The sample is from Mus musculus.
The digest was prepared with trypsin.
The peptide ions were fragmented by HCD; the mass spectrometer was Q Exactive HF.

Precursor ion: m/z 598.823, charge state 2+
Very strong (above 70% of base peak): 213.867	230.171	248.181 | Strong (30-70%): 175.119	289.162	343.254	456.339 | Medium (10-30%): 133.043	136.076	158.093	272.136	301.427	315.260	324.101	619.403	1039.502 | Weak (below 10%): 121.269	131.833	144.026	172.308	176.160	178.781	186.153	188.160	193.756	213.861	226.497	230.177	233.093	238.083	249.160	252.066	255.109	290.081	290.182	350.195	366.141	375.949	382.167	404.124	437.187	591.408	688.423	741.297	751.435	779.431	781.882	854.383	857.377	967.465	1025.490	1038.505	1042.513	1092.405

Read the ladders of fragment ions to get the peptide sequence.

The precursor ion at m/z 598.823 carries charge 2+, so its neutral mass is 1195.631 Da.

Stepping through the y ions from the C-terminus, beginning from water plus a proton (19.018):
y1 175.119: +156.101 = R
y2 289.162: +114.043 = N
y(n) 741.297: +452.135 = a gap, left open
y(n) 854.383: +113.086 = L/I
From: last y ion; to: whole peptide (MH+); difference: 342.26 = L/I with the terminal +229.16

b series, read from the N-terminus, beginning at a proton (1.007):
b1 343.254: +342.247 = L/I with the terminal +229.16
b2 456.339: +113.085 = L/I
b3 619.403: +163.064 = Y
b4 779.431: +160.028 = C(+57.02)
Last b ion to whole peptide (MH+, less water): 399.20 = a gap, left open

Given the precursor mass, the b ion at 779.431 and the y ion at 289.162 break bonds that are 129.05 apart: E

The sequence assigned to this spectrum is [TMT6plex]-LLYC[Carbamidomethyl]ENR, and its computed mass is 1195.622 Da. The mass differences alone cannot distinguish L from I.

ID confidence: 85%
Other contenders: [TMT6plex]-IIYC[Carbamidomethyl]ENR (15%)
Marked peaks for the first candidate:
  230.171 whole tag
  175.119 y1
  456.339 b2
  289.162 y2
  343.254 b1
  619.403 b3
  158.093 y1-NH3
  315.260 a1
  272.136 y2-NH3
  136.076 Y immonium
  133.043 C(cam) immonium
  854.383 y6
  751.435 a4
  591.408 a3
  779.431 b4
  741.297 y5
  437.187 LYC[Carbamidomethyl] internal
  404.124 C[Carbamidomethyl]EN internal